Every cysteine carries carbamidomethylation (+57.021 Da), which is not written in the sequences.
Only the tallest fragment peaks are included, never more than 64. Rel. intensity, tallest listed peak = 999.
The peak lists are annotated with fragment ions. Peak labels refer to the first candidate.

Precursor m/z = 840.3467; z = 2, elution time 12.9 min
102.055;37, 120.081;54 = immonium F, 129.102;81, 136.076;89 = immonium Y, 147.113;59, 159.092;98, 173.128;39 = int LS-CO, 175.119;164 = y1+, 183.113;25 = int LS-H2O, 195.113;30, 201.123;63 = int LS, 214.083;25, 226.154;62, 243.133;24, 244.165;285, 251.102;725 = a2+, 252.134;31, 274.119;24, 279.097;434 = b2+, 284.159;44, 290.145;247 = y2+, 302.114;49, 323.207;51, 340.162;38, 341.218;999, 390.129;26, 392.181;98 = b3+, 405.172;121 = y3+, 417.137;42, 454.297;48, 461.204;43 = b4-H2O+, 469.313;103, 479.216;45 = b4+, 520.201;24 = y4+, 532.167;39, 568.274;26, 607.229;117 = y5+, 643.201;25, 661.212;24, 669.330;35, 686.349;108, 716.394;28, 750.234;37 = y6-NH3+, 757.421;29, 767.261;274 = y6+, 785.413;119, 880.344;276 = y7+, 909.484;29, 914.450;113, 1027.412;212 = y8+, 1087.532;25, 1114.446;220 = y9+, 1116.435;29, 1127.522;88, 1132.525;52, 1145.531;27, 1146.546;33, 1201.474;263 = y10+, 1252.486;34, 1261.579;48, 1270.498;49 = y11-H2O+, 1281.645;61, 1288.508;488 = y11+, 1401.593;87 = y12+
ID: DYLSSSFLCSDDDR 0.99
PTMs: only the fixed ones
Chemical formula: C69H102N18O29S
Monoisotopic mass: 1678.6781 Da
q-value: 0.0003
Neutral mass: 1678.679 Da
Order not fixed by the main ion series: D1-Y2

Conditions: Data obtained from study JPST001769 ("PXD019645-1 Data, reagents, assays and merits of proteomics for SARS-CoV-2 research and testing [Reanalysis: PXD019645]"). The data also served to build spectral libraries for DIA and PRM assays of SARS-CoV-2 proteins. The proteins were cleaved with trypsin. Recorded on Orbitrap Fusion Lumos.